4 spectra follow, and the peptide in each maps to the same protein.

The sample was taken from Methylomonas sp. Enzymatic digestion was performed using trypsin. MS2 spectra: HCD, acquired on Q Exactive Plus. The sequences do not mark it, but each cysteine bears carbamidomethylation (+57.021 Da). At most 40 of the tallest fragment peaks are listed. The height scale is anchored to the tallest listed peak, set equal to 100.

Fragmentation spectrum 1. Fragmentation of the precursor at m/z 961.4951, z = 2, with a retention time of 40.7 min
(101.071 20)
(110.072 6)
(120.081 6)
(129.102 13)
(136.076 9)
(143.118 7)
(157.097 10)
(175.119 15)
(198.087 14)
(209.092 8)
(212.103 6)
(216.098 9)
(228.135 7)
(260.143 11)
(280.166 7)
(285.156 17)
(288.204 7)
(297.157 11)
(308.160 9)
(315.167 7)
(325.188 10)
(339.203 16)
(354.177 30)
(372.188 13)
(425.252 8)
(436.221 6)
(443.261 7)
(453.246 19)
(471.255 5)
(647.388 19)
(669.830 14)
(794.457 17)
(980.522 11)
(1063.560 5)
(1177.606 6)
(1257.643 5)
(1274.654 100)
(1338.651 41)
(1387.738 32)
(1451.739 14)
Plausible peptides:
#1 GVQSVLPNM[+15.9949]GEFPYVLR | 99%
Explained peaks: {"101.07": "immonium Q", "120.08": "immonium F", "129.10": "a2", "136.08": "immonium Y", "157.10": "b2", "175.12": "y1", "198.09": "internal-QS-H2O", "212.10": "internal-PN", "216.10": "internal-QS", "228.14": "internal-VQ", "285.16": "b3", "288.20": "y2", "297.16": "internal-VQS-H2O", "315.17": "internal-VQS", "325.19": "internal-LPN", "354.18": "b4-H2O", "372.19": "b4", "443.26": "a5", "453.25": "b5-H2O", "471.26": "b5", "647.39": "y5", "669.83": "y11 2+", "794.46": "y6", "980.52": "y8", "1063.56": "y9-CH4SO", "1177.61": "y10-CH4SO", "1274.65": "y11-CH4SO", "1338.65": "y11", "1387.74": "y12-CH4SO", "1451.74": "y12"}

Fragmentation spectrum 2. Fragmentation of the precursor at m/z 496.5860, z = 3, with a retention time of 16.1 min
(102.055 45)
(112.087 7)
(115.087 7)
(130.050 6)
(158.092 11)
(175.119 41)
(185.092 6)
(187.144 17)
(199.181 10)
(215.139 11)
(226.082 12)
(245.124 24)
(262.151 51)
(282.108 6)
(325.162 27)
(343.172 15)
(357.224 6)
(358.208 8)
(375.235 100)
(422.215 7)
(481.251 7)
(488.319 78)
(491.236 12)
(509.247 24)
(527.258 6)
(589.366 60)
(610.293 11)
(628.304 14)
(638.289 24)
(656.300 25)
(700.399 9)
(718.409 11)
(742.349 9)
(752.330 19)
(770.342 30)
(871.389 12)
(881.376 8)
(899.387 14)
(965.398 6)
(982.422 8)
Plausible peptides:
#1 EGRPSENETLISR | 99%
Explained peaks: {"102.06": "a1", "112.09": "immonium R-NH3", "158.09": "y1-NH3", "175.12": "y1", "185.09": "internal-PS", "187.14": "internal-TL-CO", "215.14": "internal-TL", "245.12": "y2-NH3", "262.15": "y2", "325.16": "b3-H2O", "343.17": "b3", "357.22": "y3-H2O", "358.21": "y3-NH3", "375.24": "y3", "422.22": "b4-H2O", "481.25": "y8 2+", "488.32": "y4", "509.25": "b5-H2O", "527.26": "b5", "589.37": "y5", "628.30": "a6", "638.29": "b6-H2O", "656.30": "b6", "700.40": "y6-H2O", "718.41": "y6", "742.35": "a7", "752.33": "b7-H2O", "770.34": "b7", "871.39": "a8", "881.38": "b8-H2O", "899.39": "b8", "982.42": "b9-H2O"}

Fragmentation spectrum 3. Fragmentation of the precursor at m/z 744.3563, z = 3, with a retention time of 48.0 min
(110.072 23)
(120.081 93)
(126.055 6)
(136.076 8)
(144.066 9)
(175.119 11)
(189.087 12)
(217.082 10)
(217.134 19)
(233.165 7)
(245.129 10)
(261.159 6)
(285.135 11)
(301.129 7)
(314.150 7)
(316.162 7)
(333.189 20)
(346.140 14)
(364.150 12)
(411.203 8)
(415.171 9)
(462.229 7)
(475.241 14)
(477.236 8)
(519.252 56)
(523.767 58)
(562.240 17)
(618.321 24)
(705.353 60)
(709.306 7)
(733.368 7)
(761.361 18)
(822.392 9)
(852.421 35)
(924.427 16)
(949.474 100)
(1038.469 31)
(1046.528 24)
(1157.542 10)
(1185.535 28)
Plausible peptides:
#1 DTFLFHYNFPPFSVGETGR | 99%
Explained peaks: {"110.07": "immonium H", "120.08": "immonium F", "136.08": "immonium Y", "175.12": "y1", "189.09": "a2", "217.08": "b2", "217.13": "internal-FP-CO", "233.17": "internal-FL-CO", "245.13": "internal-FP", "261.16": "internal-FL", "285.14": "internal-FH", "301.13": "internal-HY", "316.16": "y3-NH3", "333.19": "y3", "346.14": "b3-H2O", "364.15": "b3", "415.17": "internal-HYN", "462.23": "y4", "475.24": "y9 2+", "477.24": "b4", "519.25": "y5", "523.77": "y10 2+", "562.24": "internal-FHYN", "618.32": "y6", "705.35": "y7", "733.37": "a6", "761.36": "b6", "852.42": "y8", "924.43": "b7", "949.47": "y9", "1038.47": "b8", "1046.53": "y10", "1157.54": "a9", "1185.54": "b9"}

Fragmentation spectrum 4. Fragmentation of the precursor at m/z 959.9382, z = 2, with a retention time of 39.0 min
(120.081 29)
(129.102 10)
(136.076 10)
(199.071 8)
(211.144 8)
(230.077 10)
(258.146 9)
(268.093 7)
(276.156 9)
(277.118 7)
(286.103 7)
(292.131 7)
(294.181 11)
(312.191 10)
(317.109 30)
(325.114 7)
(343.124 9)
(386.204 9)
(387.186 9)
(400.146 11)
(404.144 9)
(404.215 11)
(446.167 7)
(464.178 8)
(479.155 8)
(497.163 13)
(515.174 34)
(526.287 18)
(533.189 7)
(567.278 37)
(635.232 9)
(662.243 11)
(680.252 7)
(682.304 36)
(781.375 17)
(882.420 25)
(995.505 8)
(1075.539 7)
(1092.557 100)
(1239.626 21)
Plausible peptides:
#1 ESSGGDFFPLTVDYQEK | 99%
Explained peaks: {"120.08": "immonium F", "129.10": "y1-H2O", "136.08": "immonium Y", "199.07": "b2-H2O", "211.14": "internal-PL", "230.08": "internal-GGD", "258.15": "y2-H2O", "276.16": "y2", "286.10": "b3-H2O", "292.13": "internal-YQ", "294.18": "internal-PLT-H2O", "312.19": "internal-PLT", "317.11": "internal-SGGD", "343.12": "b4-H2O", "386.20": "y3-H2O", "387.19": "y3-NH3", "400.15": "b5-H2O", "404.22": "y3", "515.17": "b6-H2O", "526.29": "internal-PLTVD", "533.19": "b6", "567.28": "y4", "662.24": "b7-H2O", "680.25": "b7", "682.30": "y5", "781.38": "y6", "882.42": "y7", "995.51": "y8", "1075.54": "y9-NH3", "1092.56": "y9", "1239.63": "y10"}

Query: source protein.
Polyribonucleotide nucleotidyltransferase (pnp, A0A291IL37, Methylomonas koyamae).

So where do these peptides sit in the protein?
ESSGGDFFPLTVDYQEK (48-64), EGRPSENETLISR (79-91), DTFLFHYNFPPFSVGETGR (371-389), GVQSVLPNMGEFPYVLR (407-423).

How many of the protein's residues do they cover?
66 of 692 residues (10%).